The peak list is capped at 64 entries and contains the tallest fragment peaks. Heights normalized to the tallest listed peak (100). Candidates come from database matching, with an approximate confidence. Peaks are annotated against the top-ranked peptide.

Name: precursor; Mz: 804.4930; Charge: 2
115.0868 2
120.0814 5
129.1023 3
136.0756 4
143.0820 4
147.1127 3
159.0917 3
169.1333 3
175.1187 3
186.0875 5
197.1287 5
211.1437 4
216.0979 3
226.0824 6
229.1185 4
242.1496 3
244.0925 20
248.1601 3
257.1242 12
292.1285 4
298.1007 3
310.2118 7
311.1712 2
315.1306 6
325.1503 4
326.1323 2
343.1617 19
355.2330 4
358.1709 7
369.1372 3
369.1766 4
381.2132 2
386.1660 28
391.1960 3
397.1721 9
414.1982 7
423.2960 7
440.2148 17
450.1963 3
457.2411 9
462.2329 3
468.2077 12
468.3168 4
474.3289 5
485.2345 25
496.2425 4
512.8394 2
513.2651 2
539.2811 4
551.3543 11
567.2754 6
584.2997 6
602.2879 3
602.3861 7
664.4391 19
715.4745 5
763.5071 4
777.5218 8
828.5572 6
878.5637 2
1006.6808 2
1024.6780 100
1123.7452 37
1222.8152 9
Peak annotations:
  147.1127 y1 +K
  248.1601 y2 +T
  474.3289 y4 +LL
  602.3861 y5 +Q
  715.4745 y6 +L
  828.5572 y7 +L
  1024.6780 y9 +PV
  512.8394 y9(2+)
  1123.7452 y10 +V
  1222.8152 y11 +V
  143.0820 b2 +AA
  257.1242 b3 +N
  386.1660 b4 +E
  485.2345 b5 +V
  584.2997 b6 +V
  129.1023 y1-H2O
  369.1372 b4-NH3
  468.2077 b5-NH3
  567.2754 b6-NH3
  115.0868 a2
  358.1709 a4
  457.2411 a5
  169.1333 int(VP-CO)
  186.0875 int(AN)
  197.1287 int(VP)
  216.0979 int(NE-CO)
  226.0824 int(NE-H2O)
  229.1185 int(EV)
  242.1496 int(LQ)
  244.0925 int(NE)
  310.2118 int(PVL)
  315.1306 int(ANE)
  325.1503 int(NEV-H2O)
  343.1617 int(NEV)
  355.2330 int(LLQ)
  414.1982 int(ANEV)
  423.2960 int(PVLL)
  468.3168 int(LLQL)
  551.3543 int(PVLLQ)
  664.4391 int(PVLLQL)
Matches: {"AANEVVPVLLQLLTK": "99%"}
Calculated mass: 1606.9658 Da | Precursor error: +3.5 ppm | Bond coverage: 11 of 14 | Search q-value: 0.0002 | Protein: Importin-95 (BJF96_g6813, A0A444RTG5) | Protein positions: 322-336 | Organism: Verticillium dahliae | Observed mass: 1606.971 Da | Specificity: one end was not made by the enzyme

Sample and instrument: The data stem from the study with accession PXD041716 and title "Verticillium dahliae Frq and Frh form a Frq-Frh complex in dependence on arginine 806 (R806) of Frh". The sample was taken from Verticillium dahliae JR2. Recorded for this sample: strain: JR2; material: mycelium; medium: simulated xylem medium; time: 2 days; extract: GFP pull-down eluate. Proteolysis was carried out with trypsin. Measurements were performed with Q Exactive HF as the instrument. Note that fragments of known charge are reported as if singly charged.